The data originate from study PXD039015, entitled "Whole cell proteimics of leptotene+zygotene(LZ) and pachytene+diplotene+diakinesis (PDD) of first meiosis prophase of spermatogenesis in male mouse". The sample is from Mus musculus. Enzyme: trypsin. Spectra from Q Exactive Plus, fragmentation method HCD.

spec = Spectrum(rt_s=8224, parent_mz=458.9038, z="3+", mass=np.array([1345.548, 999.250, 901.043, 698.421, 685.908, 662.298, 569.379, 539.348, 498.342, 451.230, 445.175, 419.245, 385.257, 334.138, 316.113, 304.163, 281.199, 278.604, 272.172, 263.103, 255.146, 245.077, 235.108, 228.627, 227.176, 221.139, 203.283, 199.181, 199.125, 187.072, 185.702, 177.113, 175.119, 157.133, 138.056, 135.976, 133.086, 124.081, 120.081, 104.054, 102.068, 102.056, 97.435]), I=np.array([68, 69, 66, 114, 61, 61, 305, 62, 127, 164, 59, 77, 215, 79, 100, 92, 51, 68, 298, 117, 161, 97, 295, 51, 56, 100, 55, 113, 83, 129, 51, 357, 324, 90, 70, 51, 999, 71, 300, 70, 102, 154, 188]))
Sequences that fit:
1. DFADEVEAIIPR: 0.99
Mods: none; Chemical formula: C61H95N15O21; Monoisotopic mass: 1373.6827 Da; Precursor mass error: +5.0 ppm; Bonds covered: 8 of 11; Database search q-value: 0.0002; Protein's organism: Mus musculus; Order not fixed by the main ion series: D1-F2, D4-V6
Peak identities:
ion	m/z
y1 +R	175.119
y2 +P	272.172
y3 +I	385.257
y4 +I	498.342
y5 +A	569.379
y6 +E	698.421
b2 +DF	263.103
b3 +A	334.138
y2-NH3	255.146
a2	235.108
int ADE	316.113
Imm-E	102.056
Imm-F	120.081